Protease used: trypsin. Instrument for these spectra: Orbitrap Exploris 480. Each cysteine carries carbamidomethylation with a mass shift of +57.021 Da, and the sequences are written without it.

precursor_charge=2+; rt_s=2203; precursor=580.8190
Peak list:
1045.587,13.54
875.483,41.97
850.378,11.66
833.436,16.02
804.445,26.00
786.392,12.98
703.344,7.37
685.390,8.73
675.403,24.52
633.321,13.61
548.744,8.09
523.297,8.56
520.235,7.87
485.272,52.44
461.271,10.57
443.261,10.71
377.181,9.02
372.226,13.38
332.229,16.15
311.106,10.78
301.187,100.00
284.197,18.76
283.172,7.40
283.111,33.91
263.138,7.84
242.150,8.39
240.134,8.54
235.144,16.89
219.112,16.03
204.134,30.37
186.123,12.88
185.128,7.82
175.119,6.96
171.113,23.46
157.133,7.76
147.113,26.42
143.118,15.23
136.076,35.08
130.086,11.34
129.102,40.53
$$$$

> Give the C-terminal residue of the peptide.
K, lysine.

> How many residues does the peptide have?
11 residues long.

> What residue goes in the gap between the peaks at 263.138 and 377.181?
gap=114.043; residue=asparagine (N); residue mass=114.043

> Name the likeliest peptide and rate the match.
VYNVTVPPSGK
How sure: 0.98
Other candidates: none in contention

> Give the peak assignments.
ion	m/z
y1+	147.113
y2+	204.134
y5+	485.272
y7+	685.390
b2+	263.138
b3+	377.181
y1-H2O+	129.102
y1-NH3+	130.086
y2-H2O+	186.123
a2+	235.144
immonium Y	136.076
Likely also present: M[Oxidation]YM[Oxidation]EMAAPGK, 2+, precursor 580.74. Ions: y3+ 301.187, b2+ 311.106, y4+ 372.226, y5+ 443.261, y7+ 703.344, y8+ 850.378